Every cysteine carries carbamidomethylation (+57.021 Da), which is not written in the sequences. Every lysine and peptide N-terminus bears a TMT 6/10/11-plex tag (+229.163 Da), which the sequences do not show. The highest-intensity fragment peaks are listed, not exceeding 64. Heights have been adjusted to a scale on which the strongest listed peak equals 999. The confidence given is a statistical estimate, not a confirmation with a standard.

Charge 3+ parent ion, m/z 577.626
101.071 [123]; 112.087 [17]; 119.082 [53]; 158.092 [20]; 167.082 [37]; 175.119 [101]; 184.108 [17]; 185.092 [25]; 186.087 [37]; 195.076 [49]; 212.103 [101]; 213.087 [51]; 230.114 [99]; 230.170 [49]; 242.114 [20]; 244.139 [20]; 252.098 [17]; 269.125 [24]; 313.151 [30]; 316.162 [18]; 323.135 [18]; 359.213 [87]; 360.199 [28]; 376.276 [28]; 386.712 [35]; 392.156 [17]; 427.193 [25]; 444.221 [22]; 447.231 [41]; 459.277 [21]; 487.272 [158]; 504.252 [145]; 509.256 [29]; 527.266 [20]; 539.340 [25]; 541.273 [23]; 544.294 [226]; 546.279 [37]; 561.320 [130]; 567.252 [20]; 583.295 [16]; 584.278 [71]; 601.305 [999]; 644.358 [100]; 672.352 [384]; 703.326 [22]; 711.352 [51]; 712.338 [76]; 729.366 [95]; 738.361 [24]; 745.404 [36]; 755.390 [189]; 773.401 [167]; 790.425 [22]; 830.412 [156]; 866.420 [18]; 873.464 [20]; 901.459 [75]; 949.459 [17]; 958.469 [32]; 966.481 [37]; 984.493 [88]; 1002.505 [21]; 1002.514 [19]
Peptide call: EQGQTQTQPGSGQR
Probability: 99%
Intensity explained: 82%; Cleavages seen: 12 of 13; Protein match: Cornulin (CRNN, Q9UBG3); Protein's organism: Homo sapiens; Precursor neutral mass: 1729.856 Da; Stretches of unproven order: G12-Q13
Interpreted peaks: 101.07 imm. Q, 112.09 imm. R-NH3, 158.09 y1-NH3, 175.12 y1, 186.09 int(QG), 212.10 int(QT-H2O), 230.11 int(QT), 230.17 cleaved tag, 242.11 int(PGS), 359.21 b1, 360.20 y3, 427.19 int(PGSGQ), 447.23 y4, 459.28 a2, 487.27 b2, 504.25 y5, 527.27 b3-NH3, 544.29 b3, 583.30 y6-H2O, 584.28 y6-NH3, 601.31 y6, 644.36 a4, 672.35 b4, 711.35 y7-H2O, 712.34 y7-NH3, 729.37 y7, 745.40 a5, 755.39 b5-H2O, 773.40 b5, 830.41 y8, 873.46 a6, 901.46 b6, 958.47 y9, 984.49 b7-H2O, 1002.51 b7

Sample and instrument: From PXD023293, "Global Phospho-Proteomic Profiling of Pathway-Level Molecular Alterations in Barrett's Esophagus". Organism(s): Homo sapiens. Sample conditions: material: esophageal biopsy; multiplexed: Barrett's esophagus, paired adjacent normal and non-Barrett's control biopsies. Peptides were generated by digestion with trypsin. These spectra were measured on Q Exactive HF-X. Where isotope peaks gave a fragment's charge, it was converted to its singly charged m/z.